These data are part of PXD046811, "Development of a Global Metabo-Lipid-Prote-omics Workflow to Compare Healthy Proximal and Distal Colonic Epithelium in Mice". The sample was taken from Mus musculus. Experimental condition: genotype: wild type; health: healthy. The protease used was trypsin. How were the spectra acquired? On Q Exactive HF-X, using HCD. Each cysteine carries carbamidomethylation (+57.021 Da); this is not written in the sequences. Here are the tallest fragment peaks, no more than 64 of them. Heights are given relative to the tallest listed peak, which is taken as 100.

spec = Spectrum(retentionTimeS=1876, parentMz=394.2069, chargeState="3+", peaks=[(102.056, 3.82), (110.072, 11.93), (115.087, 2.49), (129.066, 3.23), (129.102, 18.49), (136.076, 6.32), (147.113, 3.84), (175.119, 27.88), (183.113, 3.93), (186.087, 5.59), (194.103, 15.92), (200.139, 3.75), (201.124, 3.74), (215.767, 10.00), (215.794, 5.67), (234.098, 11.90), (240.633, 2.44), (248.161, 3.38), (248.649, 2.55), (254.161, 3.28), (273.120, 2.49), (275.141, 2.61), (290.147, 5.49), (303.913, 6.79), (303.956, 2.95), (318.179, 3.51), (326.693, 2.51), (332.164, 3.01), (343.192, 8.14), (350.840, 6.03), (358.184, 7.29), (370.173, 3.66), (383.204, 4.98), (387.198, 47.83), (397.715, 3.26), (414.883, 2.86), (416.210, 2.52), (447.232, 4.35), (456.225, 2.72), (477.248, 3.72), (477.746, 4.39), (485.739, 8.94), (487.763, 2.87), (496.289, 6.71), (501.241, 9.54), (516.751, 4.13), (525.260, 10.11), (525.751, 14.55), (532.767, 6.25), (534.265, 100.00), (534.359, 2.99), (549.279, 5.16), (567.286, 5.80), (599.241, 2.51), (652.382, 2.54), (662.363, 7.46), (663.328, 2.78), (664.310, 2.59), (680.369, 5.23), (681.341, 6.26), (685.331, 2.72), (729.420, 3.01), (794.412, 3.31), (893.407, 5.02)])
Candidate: LPREPSNPDR [99%]
Modifications: none
Molecular formula: C49H81N17O17
Intensity explained: 59%
Protein: Eukaryotic translation initiation factor 4B (Eif4b, Q8BGD9)
Stretches of unproven order: R3-E4, P5-S6
Peak annotations: imm E = 102.056, y1 = 175.119, y3^2 = 194.103, b4^2 = 248.649, internal PR = 254.161, y2-17 = 273.120, y2 = 290.147, y3-17 = 370.173, internal PRE = 383.204, y3 = 387.198, b7^2 = 397.715, y8^2 = 485.739, b4 = 496.289, y4 = 501.241, y9-18^2 = 525.260, y9-17^2 = 525.751, y9^2 = 534.265, internal PREPS = 567.286, a6 = 652.382, b6-18 = 662.363, b6 = 680.369, y6 = 685.331, b7 = 794.412